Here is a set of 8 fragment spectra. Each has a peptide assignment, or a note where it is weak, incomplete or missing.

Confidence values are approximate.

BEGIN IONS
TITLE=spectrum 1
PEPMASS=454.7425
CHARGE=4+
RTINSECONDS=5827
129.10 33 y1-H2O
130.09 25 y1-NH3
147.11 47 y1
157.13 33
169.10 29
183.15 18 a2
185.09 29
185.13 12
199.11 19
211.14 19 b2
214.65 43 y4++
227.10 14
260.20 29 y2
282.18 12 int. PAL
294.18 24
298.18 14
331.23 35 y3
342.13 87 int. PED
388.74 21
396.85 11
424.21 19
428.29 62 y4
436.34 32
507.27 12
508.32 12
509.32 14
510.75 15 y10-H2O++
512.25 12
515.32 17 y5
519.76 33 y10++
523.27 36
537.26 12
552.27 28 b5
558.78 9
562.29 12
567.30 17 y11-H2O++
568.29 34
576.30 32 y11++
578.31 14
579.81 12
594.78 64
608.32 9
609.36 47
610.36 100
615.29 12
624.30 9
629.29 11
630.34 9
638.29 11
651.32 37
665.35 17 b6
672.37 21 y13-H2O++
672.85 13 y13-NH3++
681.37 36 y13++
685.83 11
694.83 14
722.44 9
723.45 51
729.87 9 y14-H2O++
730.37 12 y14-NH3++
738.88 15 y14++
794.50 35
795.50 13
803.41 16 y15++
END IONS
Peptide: LPEDPLLSGLLDSPALK with a calcium ion in place of two protons (+37.947 Da) (unlocalised) (90%)
Organism: Homo sapiens

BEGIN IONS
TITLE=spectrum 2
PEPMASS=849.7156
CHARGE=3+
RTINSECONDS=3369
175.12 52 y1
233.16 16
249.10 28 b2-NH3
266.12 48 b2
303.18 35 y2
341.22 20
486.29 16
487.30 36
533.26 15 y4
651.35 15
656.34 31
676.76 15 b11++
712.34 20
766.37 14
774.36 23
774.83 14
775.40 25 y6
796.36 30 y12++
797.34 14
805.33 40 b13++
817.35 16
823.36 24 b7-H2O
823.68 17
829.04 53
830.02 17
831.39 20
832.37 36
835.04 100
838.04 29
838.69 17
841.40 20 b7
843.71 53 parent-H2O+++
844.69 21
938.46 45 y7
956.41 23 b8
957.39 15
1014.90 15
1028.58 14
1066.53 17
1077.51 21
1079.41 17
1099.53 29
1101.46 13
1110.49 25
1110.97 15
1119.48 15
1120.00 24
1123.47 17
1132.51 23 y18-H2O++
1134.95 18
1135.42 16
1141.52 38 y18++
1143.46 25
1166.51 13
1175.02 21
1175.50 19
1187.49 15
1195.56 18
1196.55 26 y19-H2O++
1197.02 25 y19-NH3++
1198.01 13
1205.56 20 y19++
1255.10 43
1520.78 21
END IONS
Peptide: HQEGEIFDTEKEKYEITEQR plus a calcium ion in place of two protons (+37.947 Da), site not determined (90%)
Organism: Homo sapiens

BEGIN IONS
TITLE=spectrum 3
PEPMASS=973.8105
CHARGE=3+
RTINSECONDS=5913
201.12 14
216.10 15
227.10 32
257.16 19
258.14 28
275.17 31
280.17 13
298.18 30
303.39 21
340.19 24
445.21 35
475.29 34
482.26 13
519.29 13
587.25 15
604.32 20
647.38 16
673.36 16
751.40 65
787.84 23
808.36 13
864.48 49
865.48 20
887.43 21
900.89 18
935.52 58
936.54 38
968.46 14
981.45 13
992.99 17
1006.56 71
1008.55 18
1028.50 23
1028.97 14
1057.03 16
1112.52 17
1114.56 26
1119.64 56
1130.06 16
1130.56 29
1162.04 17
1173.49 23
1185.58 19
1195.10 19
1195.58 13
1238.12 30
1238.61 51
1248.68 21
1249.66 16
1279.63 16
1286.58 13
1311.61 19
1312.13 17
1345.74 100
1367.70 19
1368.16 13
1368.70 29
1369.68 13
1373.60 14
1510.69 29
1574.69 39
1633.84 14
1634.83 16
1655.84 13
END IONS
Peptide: unidentified

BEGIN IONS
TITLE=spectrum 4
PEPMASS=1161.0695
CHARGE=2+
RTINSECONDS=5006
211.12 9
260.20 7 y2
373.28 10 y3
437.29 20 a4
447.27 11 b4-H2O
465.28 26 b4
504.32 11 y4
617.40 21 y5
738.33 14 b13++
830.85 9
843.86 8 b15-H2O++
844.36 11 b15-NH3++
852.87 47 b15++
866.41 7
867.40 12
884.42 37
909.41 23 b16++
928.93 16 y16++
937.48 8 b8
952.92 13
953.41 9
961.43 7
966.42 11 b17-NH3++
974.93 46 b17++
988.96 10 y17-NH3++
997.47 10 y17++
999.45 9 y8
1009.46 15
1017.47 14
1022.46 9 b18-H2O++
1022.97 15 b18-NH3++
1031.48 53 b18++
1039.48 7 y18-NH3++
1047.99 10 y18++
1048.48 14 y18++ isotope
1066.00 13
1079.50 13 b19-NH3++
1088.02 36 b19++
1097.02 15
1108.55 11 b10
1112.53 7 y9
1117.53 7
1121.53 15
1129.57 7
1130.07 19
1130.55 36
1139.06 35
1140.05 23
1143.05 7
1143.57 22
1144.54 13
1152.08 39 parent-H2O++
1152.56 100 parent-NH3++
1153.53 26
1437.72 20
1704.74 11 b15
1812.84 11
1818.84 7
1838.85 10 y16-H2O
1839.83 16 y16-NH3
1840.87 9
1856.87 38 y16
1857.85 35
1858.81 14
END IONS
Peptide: IITHPNFNGNTLDNDIMLIK and a calcium ion in place of two protons (+37.947 Da), position not fixed by the fragments (90%)
Organism: Sus scrofa

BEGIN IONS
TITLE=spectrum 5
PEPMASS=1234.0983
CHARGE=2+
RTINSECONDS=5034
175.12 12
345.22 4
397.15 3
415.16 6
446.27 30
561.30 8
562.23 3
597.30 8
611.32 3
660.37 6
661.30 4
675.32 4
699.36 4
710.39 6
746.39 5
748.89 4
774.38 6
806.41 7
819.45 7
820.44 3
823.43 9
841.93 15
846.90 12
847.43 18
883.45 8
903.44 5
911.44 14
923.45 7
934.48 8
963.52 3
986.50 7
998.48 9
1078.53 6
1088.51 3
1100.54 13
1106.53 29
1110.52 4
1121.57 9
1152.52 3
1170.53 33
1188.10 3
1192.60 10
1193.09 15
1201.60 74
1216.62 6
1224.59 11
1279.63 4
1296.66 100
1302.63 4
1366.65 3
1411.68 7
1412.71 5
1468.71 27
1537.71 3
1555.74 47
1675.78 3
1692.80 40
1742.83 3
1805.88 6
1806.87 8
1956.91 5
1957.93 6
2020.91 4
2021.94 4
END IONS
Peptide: unknown

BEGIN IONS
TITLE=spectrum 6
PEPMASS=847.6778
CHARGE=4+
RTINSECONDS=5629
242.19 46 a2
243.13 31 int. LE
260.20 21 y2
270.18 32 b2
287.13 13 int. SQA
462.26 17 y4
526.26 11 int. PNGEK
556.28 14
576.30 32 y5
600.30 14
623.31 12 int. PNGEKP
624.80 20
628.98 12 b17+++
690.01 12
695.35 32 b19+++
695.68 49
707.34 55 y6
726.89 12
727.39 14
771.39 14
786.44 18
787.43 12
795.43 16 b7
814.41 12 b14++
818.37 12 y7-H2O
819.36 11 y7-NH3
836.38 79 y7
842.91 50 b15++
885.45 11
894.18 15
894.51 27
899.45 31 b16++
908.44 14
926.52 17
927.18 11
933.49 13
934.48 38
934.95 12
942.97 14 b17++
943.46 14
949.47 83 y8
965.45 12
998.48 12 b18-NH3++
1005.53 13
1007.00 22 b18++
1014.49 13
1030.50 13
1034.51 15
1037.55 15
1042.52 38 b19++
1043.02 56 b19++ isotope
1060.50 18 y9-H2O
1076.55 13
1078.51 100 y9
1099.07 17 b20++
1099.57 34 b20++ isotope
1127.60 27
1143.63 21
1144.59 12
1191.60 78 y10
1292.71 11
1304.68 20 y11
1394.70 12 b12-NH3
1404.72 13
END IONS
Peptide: (cam)-IVKPNGEKPDEFESGISQALLELEMNSDLK (60%) / something unlisted (40%)

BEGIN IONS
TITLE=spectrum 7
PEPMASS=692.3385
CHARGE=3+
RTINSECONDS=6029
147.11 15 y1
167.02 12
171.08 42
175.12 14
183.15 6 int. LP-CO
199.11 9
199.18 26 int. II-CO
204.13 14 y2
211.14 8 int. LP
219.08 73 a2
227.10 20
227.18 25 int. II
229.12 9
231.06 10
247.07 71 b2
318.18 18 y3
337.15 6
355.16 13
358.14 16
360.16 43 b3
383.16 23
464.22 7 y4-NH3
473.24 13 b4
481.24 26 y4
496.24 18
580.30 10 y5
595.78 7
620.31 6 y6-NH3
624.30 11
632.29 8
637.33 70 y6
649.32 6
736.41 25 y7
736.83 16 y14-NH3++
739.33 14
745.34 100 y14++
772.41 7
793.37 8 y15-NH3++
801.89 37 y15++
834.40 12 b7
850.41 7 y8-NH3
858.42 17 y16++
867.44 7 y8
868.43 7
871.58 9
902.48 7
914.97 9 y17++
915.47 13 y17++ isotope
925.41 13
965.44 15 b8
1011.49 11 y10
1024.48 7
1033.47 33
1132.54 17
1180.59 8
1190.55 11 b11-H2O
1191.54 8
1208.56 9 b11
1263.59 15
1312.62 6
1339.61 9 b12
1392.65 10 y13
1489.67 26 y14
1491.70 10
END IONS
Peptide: DMIILPEMVGSMVGVYNGK with a sodium ion in place of a proton (+21.982 Da); the site is not settled (90%)
Organism: Homo sapiens

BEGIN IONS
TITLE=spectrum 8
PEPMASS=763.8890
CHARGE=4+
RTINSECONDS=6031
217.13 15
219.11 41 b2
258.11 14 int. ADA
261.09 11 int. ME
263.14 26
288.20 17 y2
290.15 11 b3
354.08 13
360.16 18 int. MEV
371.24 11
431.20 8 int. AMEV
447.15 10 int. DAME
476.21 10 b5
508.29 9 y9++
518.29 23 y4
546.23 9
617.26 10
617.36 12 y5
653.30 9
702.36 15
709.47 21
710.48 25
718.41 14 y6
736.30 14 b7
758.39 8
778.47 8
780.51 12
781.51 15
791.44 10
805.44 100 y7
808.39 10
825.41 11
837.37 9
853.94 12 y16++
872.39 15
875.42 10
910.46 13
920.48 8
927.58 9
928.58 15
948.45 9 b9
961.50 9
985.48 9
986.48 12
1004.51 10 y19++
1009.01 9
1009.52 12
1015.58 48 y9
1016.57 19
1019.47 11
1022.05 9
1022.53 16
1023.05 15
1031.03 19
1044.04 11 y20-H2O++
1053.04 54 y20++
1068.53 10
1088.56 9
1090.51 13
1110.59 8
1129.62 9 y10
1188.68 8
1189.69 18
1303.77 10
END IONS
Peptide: AFADAMEVIPSTLAENAGLNPISTVTELR plus a sodium ion in place of a proton (+21.982 Da), site not determined (90%)
Organism: Homo sapiens

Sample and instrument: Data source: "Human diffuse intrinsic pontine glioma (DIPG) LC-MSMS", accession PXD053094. Sampled organism(s): Homo sapiens. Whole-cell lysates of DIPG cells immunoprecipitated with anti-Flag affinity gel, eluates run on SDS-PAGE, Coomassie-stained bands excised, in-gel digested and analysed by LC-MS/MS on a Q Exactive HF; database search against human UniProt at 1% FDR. The sample: material: anti-Flag immunoprecipitate from whole-cell lysate; extract: Flag affinity pull-down, SDS-PAGE gel bands. The enzyme used for digestion was trypsin. MS/MS on Q Exactive HF, fragmentation by HCD.